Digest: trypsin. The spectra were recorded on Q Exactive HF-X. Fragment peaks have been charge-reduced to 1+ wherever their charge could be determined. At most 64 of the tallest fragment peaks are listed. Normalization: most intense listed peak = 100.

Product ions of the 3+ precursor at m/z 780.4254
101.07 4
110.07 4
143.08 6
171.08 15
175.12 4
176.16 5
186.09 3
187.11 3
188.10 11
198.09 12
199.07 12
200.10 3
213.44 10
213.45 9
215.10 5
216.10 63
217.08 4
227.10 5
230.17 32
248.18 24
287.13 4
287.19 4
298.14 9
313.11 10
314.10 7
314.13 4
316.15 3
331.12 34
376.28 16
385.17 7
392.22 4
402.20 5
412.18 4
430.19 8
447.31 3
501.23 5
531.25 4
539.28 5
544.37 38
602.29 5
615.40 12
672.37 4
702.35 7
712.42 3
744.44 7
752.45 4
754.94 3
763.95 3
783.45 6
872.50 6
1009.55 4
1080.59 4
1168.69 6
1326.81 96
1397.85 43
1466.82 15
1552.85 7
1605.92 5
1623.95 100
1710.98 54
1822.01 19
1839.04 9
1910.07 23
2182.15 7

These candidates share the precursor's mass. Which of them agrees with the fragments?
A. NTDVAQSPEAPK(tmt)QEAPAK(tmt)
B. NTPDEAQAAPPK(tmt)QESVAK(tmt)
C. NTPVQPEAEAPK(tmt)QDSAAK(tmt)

Answer: A (NTDVAQSPEAPK(tmt)QEAPAK(tmt)). Matched b and y fragment ions: 17 for A, 3 for B and 3 for C.

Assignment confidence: confident, 99%
Peak assignments: y1 +K(tmt) 376.28 | y2 +A 447.31 | y3 +P 544.37 | y4 +A 615.40 | y5 +E 744.44 | y6 +Q 872.50 | y8 +PK(tmt) 1326.81 | y9 +A 1397.85 | y10++ +E 763.95 | y11 +P 1623.95 | y12 +S 1710.98 | y13 +Q 1839.04 | y14 +A 1910.07 | b2 +NT 216.10 | b3 +D 331.12 | b4 +V 430.19 | b5 +A 501.23 | y10-H2O++ 754.94 | y11-H2O 1605.92 | y13-NH3 1822.01 | b2-H2O 198.09 | b2-NH3 199.07 | b3-H2O 313.11 | b3-NH3 314.10 | b4-H2O 412.18 | a2 188.10 | a4 402.20 | int DV-CO 187.11 | int AQ 200.10 | int DV 215.10 | int TD 217.08 | int PE 227.10 | int AQS 287.13 | int PEA 298.14 | int SPE 314.13 | int TDV 316.15 | int SPEA 385.17 | int PK(tmt)QE 712.42 | int PEAPK(tmt) 752.45 | int PK(tmt)QEA 783.45 | immonium Q 101.07 | intact tag 230.17